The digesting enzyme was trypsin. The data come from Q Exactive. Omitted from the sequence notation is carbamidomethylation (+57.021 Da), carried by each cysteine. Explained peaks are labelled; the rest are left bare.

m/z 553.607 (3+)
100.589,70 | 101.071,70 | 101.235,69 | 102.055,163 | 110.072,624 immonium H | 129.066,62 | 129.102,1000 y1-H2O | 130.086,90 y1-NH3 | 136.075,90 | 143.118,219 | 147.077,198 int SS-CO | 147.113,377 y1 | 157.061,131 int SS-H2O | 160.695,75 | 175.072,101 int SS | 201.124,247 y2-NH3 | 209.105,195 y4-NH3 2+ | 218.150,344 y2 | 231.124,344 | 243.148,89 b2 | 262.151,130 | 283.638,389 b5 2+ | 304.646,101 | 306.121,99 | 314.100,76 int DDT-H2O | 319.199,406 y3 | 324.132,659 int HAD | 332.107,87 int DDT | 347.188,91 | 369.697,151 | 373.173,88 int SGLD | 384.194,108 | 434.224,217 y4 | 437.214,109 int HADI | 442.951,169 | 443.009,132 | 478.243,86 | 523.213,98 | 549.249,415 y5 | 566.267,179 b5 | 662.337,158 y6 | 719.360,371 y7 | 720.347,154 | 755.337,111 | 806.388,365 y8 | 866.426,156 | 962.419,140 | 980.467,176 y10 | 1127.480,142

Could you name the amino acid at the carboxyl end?
K = lysine.

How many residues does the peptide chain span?
It has 16 residues.

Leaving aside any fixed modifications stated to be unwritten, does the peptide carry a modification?
None.

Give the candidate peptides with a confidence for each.
NKHADISSSGLDDTAK
Estimated confidence: 99%